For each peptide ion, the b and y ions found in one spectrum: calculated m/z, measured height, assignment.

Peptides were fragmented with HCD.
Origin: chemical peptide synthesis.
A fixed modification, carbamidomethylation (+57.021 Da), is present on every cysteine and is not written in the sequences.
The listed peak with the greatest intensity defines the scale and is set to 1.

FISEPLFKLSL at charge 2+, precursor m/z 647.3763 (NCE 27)
    132.1019 <0.110> [y1]
    219.1339 <0.190> [y2]
    261.1598 <0.550> [b2]
    348.1918 <0.160> [b3]
    409.2627 <0.160> [y7++]
    460.3130 <0.190> [y4]
    477.2344 <0.130> [b4]
    538.3130 <0.050> [b9++]
    574.2871 <0.060> [b5]
    581.8290 <0.060> [b10++]
    607.3813 <0.130> [y5]
    720.4655 <0.070> [y6]
    817.5182 <1.000> [y7]
    834.4396 <0.050> [b7]
    946.5608 <0.110> [y8]
    1033.5928 <0.820> [y9]
    1075.6187 <0.110> [b9]
    1162.6506 <0.050> [b10]

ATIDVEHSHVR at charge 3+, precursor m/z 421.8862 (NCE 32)
    173.0921 <0.230> [b2]
    175.1190 <0.220> [y1]
    249.6428 <0.010> [y4++]
    274.1874 <0.100> [y2]
    318.1722 <0.390> [y5++]
    382.6935 <0.230> [y6++]
    411.2463 <0.210> [y3]
    432.2278 <0.360> [y7++]
    489.7412 <1.000> [y8++]
    498.2783 <0.650> [y4]
    546.2833 <0.420> [y9++]
    596.8071 <0.070> [y10++]
    635.3372 <0.660> [y5]
    764.3798 <0.530> [y6]
    766.3730 <0.030> [b7]
    863.4482 <0.190> [y7]
    978.4752 <0.350> [y8]

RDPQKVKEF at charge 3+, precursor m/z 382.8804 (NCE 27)
    166.0863 <0.140> [y1]
    272.1353 <1.000> [b2]
    295.1288 <0.020> [y2]
    325.6972 <0.010> [y5++]
    362.7086 <0.030> [b6++]
    369.1881 <0.060> [b3]
    423.2238 <0.090> [y3]
    426.7561 <0.040> [b7++]
    438.2529 <0.620> [y7++]
    491.2774 <0.070> [b8++]
    497.2467 <0.140> [b4]
    522.2922 <0.100> [y4]
    625.3416 <0.040> [b5]
    650.3872 <0.150> [y5]
    724.4100 <0.040> [b6]
    778.4457 <0.030> [y6]

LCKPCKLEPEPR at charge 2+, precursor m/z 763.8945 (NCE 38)
    175.1190 <0.100> [y1]
    272.1717 <0.560> [y2]
    274.1220 <0.150> [b2]
    498.2671 <0.400> [y4]
    499.2697 <0.120> [b4]
    563.2897 <0.070> [y9++]
    563.7910 <0.040> [b9++]
    627.3097 <0.130> [y5]
    628.3123 <0.130> [b10++]
    707.3525 <0.030> [y11++]
    740.3937 <0.130> [y6]
    868.4887 <0.090> [y7]
    1028.5193 <0.110> [y8]
    1029.5220 <0.040> [b8]
    1125.5721 <1.000> [y9]
    1126.5747 <0.500> [b9]
    1253.6671 <0.070> [y10]

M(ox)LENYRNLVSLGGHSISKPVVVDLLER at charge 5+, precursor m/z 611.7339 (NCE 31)
    175.1190 <0.170> [y1]
    261.1267 <0.130> [b2]
    304.1616 <0.090> [y2]
    372.7162 <0.020> [y6++]
    390.1693 <0.080> [b3]
    417.2456 <0.260> [y3]
    469.2134 <0.070> [b7++]
    520.3110 <0.190> [y9++]
    525.7555 <0.090> [b8++]
    530.3297 <0.430> [y4]
    531.3104 <0.210> [y14+++]
    569.3247 <0.070> [y16+++]
    575.2897 <0.020> [b9++]
    607.0194 <0.040> [y17+++]
    627.8745 <0.020> [y11++]
    636.0301 <0.260> [y18+++]
    645.3566 <1.000> [y5]
    669.0529 <0.090> [y19+++]
    727.9325 <0.320> [y13++]
    732.3692 <0.040> [b13++]
    744.4250 <0.930> [y6]
    824.9727 <0.030> [y15++]
    843.4935 <0.530> [y7]
    853.4834 <0.140> [y16++]
    910.0255 <0.020> [y17++]
    937.4196 <0.030> [b7]
    942.5618 <0.070> [y8]
    953.5414 <0.060> [y18++]
    1039.6146 <0.200> [y9]
    1050.5037 <0.030> [b8]
    1254.7416 <0.010> [y11]

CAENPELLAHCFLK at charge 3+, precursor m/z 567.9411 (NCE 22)
    147.1128 <0.060> [y1]
    232.0750 <0.210> [b2]
    361.1176 <0.050> [b3]
    388.1996 <0.050> [y6++]
    444.7416 <0.070> [y7++]
    475.1606 <0.060> [b4]
    501.2837 <0.060> [y8++]
    614.3314 <0.470> [y10++]
    671.3528 <0.320> [y11++]
    701.2559 <0.060> [b6]
    704.3549 <0.130> [y5]
    735.8741 <1.000> [y12++]
    771.3927 <0.310> [y13++]
    775.3920 <0.130> [y6]
    778.3552 <0.050> [b13++]
    888.4760 <0.040> [y7]

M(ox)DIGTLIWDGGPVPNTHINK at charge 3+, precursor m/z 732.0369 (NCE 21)
    147.1128 <0.020> [y1]
    261.1557 <0.070> [y2]
    263.0696 <0.320> [b2]
    376.1537 <0.500> [b3]
    412.2247 <0.240> [y7++]
    433.1751 <0.050> [b4]
    510.2853 <0.120> [y9++]
    511.2987 <0.030> [y4]
    534.2228 <0.040> [b5]
    538.7960 <0.050> [y10++]
    567.3067 <0.140> [y11++]
    624.8202 <0.090> [y12++]
    647.3069 <0.050> [b6]
    717.8599 <0.370> [y13++]
    760.3909 <0.160> [b7]
    774.4019 <0.230> [y14++]
    823.4421 <0.330> [y7]
    830.9439 <0.180> [y15++]
    881.4678 <0.170> [y16++]
    909.9785 <1.000> [y17++]
    946.4703 <0.040> [b8]
    966.5205 <0.350> [y18++]
    1019.5632 <0.110> [y9]
    1024.0339 <0.110> [y19++]
    1061.4972 <0.030> [b9]
    1175.5402 <0.030> [b11]
    1248.6332 <0.040> [y12]
    1371.6613 <0.040> [b13]

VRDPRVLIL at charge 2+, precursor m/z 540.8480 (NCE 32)
    132.1019 <0.030> [y1]
    245.1860 <0.030> [y2]
    256.1768 <0.030> [b2]
    312.6824 <0.030> [b5++]
    362.2166 <0.020> [b6++]
    371.2037 <0.840> [b3]
    418.7587 <0.060> [b7++]
    475.3007 <0.060> [b8++]
    491.3138 <0.010> [y8++]
    710.4923 <1.000> [y6]
    825.5193 <0.020> [y7]

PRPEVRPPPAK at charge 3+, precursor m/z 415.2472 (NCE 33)
    147.1128 <0.618> [y1]
    218.1499 <0.029> [y2]
    254.1611 <0.353> [b2]
    255.1577 <0.059> [y5++]
    290.1661 <0.029> [b5++]
    315.2027 <0.059> [y3]
    368.2166 <0.412> [b6++]
    382.7425 <0.177> [y7++]
    412.2554 <0.059> [y4]
    416.7430 <1.000> [b7++]
    465.2694 <0.103> [b8++]
    480.2565 <0.206> [b4]
    495.7902 <0.059> [y9++]
    509.3082 <0.088> [y5]
    513.7958 <0.118> [b9++]
    549.3143 <0.735> [b10++]
    579.3250 <0.044> [b5]
    665.4093 <0.029> [y6]
    735.4260 <0.044> [b6]

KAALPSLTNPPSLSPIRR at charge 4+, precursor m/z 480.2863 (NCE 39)
    175.1190 <0.310> [y1]
    200.1394 <0.020> [b2]
    271.1765 <0.050> [b3]
    309.1908 <0.040> [y8+++]
    314.6981 <0.040> [y5++]
    341.5417 <0.150> [y9+++]
    371.2401 <0.040> [y6++]
    384.2605 <0.280> [b4]
    391.7422 <0.010> [b8++]
    414.7561 <0.140> [y7++]
    463.2825 <0.930> [y8++]
    511.8089 <1.000> [y9++]
    541.3569 <0.070> [y4]
    568.3453 <0.300> [b6]
    568.8304 <0.200> [y10++]
    597.3476 <0.010> [y17+++]
    619.3542 <0.110> [y11++]
    628.3889 <0.060> [y5]
    675.8962 <0.020> [y12++]
    681.4294 <0.120> [b7]
    719.4122 <0.020> [y13++]
    741.4730 <0.020> [y6]
    782.4771 <0.030> [b8]
    828.5050 <0.050> [y7]
    896.5200 <0.020> [b9]
    925.5578 <0.080> [y8]
    1022.6105 <0.010> [y9]

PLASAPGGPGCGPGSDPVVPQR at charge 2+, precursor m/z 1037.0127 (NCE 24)
    175.1190 <0.030> [y1]
    211.1441 <0.030> [b2]
    282.1812 <0.060> [b3]
    369.2133 <0.060> [b4]
    400.2303 <0.760> [y3]
    440.2504 <0.230> [b5]
    499.2987 <0.080> [y4]
    594.3246 <0.020> [b7]
    651.3461 <0.060> [b8]
    695.4199 <0.470> [y6]
    711.8433 <0.020> [y14++]
    740.3541 <0.010> [y15++]
    810.4468 <0.030> [y7]
    817.3912 <1.000> [y17++]
    852.9097 <0.170> [y18++]
    896.4258 <0.110> [y19++]
    897.4789 <0.010> [y8]
    931.9443 <0.090> [y20++]
    965.4509 <0.060> [b11]
    1022.4724 <0.020> [b12]
    1051.5531 <0.060> [y10]
    1108.5746 <0.080> [y11]
    1263.5786 <0.030> [b15]
    1268.6052 <0.020> [y12]
    1378.6056 <0.270> [b16]
    1422.6794 <0.130> [y14]
    1479.7009 <0.060> [y15]
    1536.7224 <0.030> [y16]
    1574.7268 <0.060> [b18]
    1633.7751 <0.540> [y17]
    1673.7952 <0.400> [b19]
    1704.8123 <0.030> [y18]
    1791.8442 <0.010> [y19]
    1898.9065 <0.020> [b21]

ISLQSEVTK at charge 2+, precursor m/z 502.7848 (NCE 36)
    147.1128 <0.170> [y1]
    201.1234 <0.540> [b2]
    248.1605 <0.420> [y2]
    347.2289 <0.300> [y3]
    402.7267 <0.020> [y7++]
    476.2715 <0.140> [y4]
    529.2980 <0.050> [b5]
    563.3035 <0.730> [y5]
    691.3621 <0.530> [y6]
    804.4462 <0.530> [y7]
    891.4782 <1.000> [y8]